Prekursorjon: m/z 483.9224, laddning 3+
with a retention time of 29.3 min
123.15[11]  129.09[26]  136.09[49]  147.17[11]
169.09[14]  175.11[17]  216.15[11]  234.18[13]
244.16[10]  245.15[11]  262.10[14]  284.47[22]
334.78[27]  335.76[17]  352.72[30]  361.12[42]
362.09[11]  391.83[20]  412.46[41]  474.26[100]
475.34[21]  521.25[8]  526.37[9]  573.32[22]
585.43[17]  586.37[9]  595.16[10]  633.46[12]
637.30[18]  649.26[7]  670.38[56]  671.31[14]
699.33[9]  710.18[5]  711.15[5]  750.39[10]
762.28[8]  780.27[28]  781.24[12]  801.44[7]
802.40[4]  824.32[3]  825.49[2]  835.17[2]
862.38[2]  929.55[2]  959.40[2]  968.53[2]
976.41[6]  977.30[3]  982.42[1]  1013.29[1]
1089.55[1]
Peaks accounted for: immonium Y (136.09) | y(1) (175.11) | y(2)-18 (244.16) | y(2)-17 (245.15) | y(2) (262.10) | y(3) (361.12) | y(3) 13C (362.09) | y(10)(3+) (391.83) | y(4) (474.26) | y(4) 13C (475.34) | b(5) (521.25) | y(5) (573.32) | b(11)(2+) (595.16) | b(6) (649.26) | y(6) (670.38) | y(6) 13C (671.31) | b(7)-18 (762.28) | b(7) (780.27) | b(7) 13C (781.24) | y(7) (801.44) | y(7) 13C (802.40) | y(8) (929.55) | b(9)-17 (959.40) | b(9) (976.41) | b(9) 13C (977.30) | b(10) (1089.55)
Possible identities:
1) GGYDQKMPVIVSR | 0.99
Mods: none
Monoisotopic mass: 1448.7446 Da
Error: +0.5 ppm
Source protein: Tyrosine-protein phosphatase non-receptor type 4 (Ptpn4, Q9WU22)
Position in protein: 534-546
Taxon: Mus musculus
Measured neutral mass: 1448.745 Da
Order taken from the database: G1-Y3, D4-Q5

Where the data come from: organism=Mus musculus. Cleaved with trypsin. Fragmentation by HCD; spectra measured on Orbitrap Fusion. MS2 resolution: low (0.5 m/z tolerance).